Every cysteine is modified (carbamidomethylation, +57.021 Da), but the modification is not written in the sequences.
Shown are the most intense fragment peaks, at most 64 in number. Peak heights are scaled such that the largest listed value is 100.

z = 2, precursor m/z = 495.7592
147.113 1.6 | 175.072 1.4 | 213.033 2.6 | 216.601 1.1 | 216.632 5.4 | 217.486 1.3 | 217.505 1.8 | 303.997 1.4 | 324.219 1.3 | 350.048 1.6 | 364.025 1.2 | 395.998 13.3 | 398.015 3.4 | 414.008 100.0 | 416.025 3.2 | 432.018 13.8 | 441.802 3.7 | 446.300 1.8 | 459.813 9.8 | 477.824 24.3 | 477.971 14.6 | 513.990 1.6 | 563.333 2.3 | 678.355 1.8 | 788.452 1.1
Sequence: DSDNLSVIK
Certainty: highly likely
Modifications: none
Precursor error: +0.9 ppm
Explained intensity: 3%
Source protein: Protein MIX23 (mix23, Q6PBK1)
Residues: 92-100
Organism: Danio rerio
Measured neutral mass: 989.504 Da
Explained peaks:
m/z 147.113: y1
m/z 175.072: a2
m/z 446.300: y4
m/z 788.452: y7

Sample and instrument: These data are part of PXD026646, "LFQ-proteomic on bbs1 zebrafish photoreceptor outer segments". Derived from Danio rerio. Recorded for this sample: material: photoreceptor outer segments (retina); genotype: wild type sibling; time: adult, 5 months; extract: sucrose gradient enriched outer segments. The digesting enzyme was trypsin. MS/MS on Q Exactive HF, fragmentation by HCD.